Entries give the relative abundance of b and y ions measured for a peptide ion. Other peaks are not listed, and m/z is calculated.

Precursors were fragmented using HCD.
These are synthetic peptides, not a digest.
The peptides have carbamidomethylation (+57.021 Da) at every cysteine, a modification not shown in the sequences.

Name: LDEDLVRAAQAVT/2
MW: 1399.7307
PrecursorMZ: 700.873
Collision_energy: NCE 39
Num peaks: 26
120.066 294 y1
219.134 240 y2
229.118 999 b2
290.171 11 y3
358.161 214 b3
418.230 11 y4
421.224 106 b7(2+)
456.743 105 b8(2+)
473.188 413 b4
492.261 57 b9(2+)
556.291 22 b10(2+)
586.272 110 b5
591.809 15 b11(2+)
685.340 45 b6
716.405 167 y7
815.473 151 y8
841.441 222 b7
912.479 150 b8
928.557 97 y9
983.516 442 b9
1043.584 84 y10
1111.574 462 b10
1172.627 89 y11
1182.611 386 b11
1281.680 10 b12
1287.654 58 y12

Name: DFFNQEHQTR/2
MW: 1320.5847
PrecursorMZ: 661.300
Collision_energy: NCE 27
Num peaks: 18
175.119 184 y1
263.103 461 b2
276.167 235 y2
399.696 34 y6(2+)
404.225 308 y3
410.171 153 b3
456.718 372 y7(2+)
524.214 75 b4
530.252 999 y8(2+)
541.284 477 y4
603.786 487 y9(2+)
670.327 455 y5
798.385 341 y6
912.428 465 y7
918.374 100 b7
1046.433 75 b8
1059.497 236 y8
1147.480 28 b9

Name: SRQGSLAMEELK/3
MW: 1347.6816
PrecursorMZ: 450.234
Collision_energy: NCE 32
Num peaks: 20
147.113 318 y1
244.140 109 b2
258.630 70 b5(2+)
260.197 500 y2
315.172 44 b6(2+)
325.165 81 y5(2+)
350.690 24 b7(2+)
360.683 10 y6(2+)
389.239 181 y3
429.220 154 b4
489.252 47 y9(2+)
516.253 999 b5
518.282 609 y4
629.337 704 b6
631.332 35 y11(2+)
649.323 819 y5
700.374 311 b7
720.360 685 y6
831.414 22 b8
833.444 76 y7

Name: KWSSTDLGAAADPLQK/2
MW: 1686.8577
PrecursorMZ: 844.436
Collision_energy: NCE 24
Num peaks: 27
147.113 61 y1
275.171 78 y2
315.182 76 b2
485.308 999 y4
600.335 60 y5
650.812 27 b13(2+)
671.372 63 y6
705.320 127 b6
742.409 70 y7
771.383 24 b15(2+)
780.389 164 y15(2+)
813.446 93 y8
818.404 104 b7
870.468 165 y9
875.426 35 b8
946.463 78 b9
983.552 135 y10
1017.500 52 b10
1088.537 66 b11
1098.579 71 y11
1199.627 33 y12
1203.564 808 b12
1286.659 55 y13
1373.691 188 y14
1413.701 99 b14
1541.759 36 b15
1559.770 104 y15

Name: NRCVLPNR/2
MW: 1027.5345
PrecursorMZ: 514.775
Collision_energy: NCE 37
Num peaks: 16
175.119 709 y1
265.629 37 b4(2+)
271.151 244 b2
289.162 46 y2
322.171 20 b5(2+)
370.697 36 b6(2+)
386.215 677 y3
431.182 119 b3
457.753 84 y7(2+)
499.299 470 y4
530.250 359 b4
598.367 334 y5
643.334 999 b5
740.387 50 b6
758.398 787 y6
854.430 325 b7

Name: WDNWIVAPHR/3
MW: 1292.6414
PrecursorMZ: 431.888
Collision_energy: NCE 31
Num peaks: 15
156.593 14 y2(2+)
175.119 384 y1
205.119 254 y3(2+)
240.638 65 y4(2+)
290.172 10 y5(2+)
302.114 71 b2
312.178 110 y2
409.231 966 y3
416.156 272 b3
480.268 767 y4
579.336 999 y5
602.236 156 b4
692.420 184 y6
715.320 57 b5
878.500 13 y7

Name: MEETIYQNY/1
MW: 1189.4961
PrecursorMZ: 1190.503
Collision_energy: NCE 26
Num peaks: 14
182.081 92 y1
261.090 250 b2
296.124 462 y2
390.133 442 b3
424.183 415 y3
491.181 775 b4
587.246 999 y4
604.265 887 b5
700.330 170 y5
767.328 490 b6
801.378 96 y6
895.387 367 b7
930.420 54 y7
1009.430 247 b8

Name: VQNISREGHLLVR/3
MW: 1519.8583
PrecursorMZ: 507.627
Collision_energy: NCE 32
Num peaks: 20
175.119 60 y1
228.134 116 b2
274.187 9 y2
319.211 12 y5(2+)
342.177 28 b3
347.722 12 y6(2+)
387.271 51 y3
490.293 17 y8(2+)
500.355 66 y4
511.262 23 b9(2+)
533.809 124 y9(2+)
567.804 4 b10(2+)
590.352 132 y10(2+)
624.346 4 b11(2+)
647.373 999 y11(2+)
711.402 389 y12(2+)
823.478 14 y7
827.437 4 b7
884.458 18 b8
1021.517 10 b9

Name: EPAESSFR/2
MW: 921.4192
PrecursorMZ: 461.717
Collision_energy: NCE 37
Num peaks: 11
175.119 296 y1
227.103 11 b2
248.629 5 y4(2+)
298.140 20 b3
322.187 117 y2
397.196 28 y7(2+)
409.219 237 y3
496.251 999 y4
625.294 411 y5
696.331 714 y6
793.384 20 y7

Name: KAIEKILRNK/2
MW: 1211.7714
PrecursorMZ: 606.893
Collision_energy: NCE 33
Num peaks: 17
147.113 142 y1
200.139 192 b2
261.156 95 y2
313.223 194 b3
386.264 113 y6(2+)
417.257 124 y3
442.266 148 b4
450.785 123 y7(2+)
507.327 327 y8(2+)
530.341 339 y4
533.840 126 b9(2+)
542.846 970 y9(2+)
643.425 700 y5
771.520 823 y6
900.562 999 y7
1013.647 747 y8
1084.684 611 y9